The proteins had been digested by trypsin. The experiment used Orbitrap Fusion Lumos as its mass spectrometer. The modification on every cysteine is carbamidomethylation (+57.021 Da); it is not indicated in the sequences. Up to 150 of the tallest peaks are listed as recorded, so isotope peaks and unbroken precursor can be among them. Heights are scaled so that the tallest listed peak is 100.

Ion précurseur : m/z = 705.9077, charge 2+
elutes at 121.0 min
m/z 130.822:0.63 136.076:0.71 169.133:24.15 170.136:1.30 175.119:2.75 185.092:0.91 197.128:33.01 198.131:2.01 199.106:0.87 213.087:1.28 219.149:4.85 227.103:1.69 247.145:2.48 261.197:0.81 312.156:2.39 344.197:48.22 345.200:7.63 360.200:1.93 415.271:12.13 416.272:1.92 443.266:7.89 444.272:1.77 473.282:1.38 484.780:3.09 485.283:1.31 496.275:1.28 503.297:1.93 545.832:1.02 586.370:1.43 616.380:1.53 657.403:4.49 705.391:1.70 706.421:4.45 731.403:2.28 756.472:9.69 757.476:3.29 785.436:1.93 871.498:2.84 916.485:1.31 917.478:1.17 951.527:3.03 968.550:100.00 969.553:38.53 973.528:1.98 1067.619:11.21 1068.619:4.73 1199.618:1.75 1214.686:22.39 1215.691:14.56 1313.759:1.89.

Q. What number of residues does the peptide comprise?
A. Residues: 13.

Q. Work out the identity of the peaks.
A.
| m/z | ion |
|---|---|
| 968.550 | y9+ |
| 344.197 | b3+ |
| 969.553 | y9+ M+1 |
| 197.128 | b2+ |
| 169.133 | a2+ |
| 1214.686 | y11+ |
| 1215.691 | y11+ M+1 |
| 415.271 | a4+ |
| 1067.619 | y10+ |
| 756.472 | y7+ |
| 443.266 | b4+ |
| 345.200 | b3+ M+1 |
| 219.149 | internal VF-CO |
| 1068.619 | y10+ M+1 |
| 657.403 | y6+ |
| 757.476 | y7+ M+1 |
| 484.780 | y9++ |
| 951.527 | y9-NH3+ |
| 871.498 | y8+ |
| 175.119 | y1+ |
| 247.145 | internal VF |
| 312.156 | internal VPD |
| 198.131 | b2+ M+1 |
| 360.200 | y3+ |
| 416.272 | a4+ M+1 |
| 1313.759 | y12+ |
| 444.272 | b4+ M+1 |
| 586.370 | y5+ |
| 473.282 | y4+ |
| 485.283 | y9++ M+1 |
| 170.136 | a2+ M+1 |
| 213.087 | internal PD |
| 496.275 | internal PDVAL |
| 185.092 | internal PD-CO |

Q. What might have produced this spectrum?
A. PVFVPDVALIANR - 99%